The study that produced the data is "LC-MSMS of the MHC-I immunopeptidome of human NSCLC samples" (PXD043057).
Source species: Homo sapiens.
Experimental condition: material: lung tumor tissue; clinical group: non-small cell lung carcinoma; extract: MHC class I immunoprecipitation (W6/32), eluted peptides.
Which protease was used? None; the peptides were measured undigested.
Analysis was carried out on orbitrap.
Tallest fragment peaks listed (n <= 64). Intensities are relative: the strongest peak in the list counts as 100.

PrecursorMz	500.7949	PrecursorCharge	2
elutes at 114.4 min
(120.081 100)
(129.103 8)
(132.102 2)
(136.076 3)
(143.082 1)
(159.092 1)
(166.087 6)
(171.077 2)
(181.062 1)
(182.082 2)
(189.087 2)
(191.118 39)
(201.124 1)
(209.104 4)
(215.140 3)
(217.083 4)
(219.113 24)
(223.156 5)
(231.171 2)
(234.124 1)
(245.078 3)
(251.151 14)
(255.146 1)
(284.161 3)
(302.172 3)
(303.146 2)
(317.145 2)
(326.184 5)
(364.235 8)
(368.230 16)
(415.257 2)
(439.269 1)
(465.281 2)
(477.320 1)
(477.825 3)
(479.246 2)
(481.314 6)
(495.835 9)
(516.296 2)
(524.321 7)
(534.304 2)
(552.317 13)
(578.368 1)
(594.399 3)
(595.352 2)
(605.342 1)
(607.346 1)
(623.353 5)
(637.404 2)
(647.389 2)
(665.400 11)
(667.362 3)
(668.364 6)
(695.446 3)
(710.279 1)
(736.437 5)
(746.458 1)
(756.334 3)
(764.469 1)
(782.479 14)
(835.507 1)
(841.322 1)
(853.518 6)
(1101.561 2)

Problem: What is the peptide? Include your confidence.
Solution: FASTILHLV
Posterior probability: 99%

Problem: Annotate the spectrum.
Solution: 120.081 -> immonium F, 171.077 -> internal ST-18, 189.087 -> internal ST, 191.118 -> a2, 215.140 -> internal TI, 219.113 -> b2, 223.156 -> internal LH-28, 231.171 -> y2, 251.151 -> internal LH, 284.161 -> internal STI-18, 302.172 -> internal STI, 364.235 -> internal ILH, 368.230 -> y3, 415.257 -> internal STIL, 465.281 -> internal TILH, 477.320 -> internal ILHL, 481.314 -> y4, 594.399 -> y5, 695.446 -> y6, 764.469 -> y7-18, 782.479 -> y7, 835.507 -> y8-18, 853.518 -> y8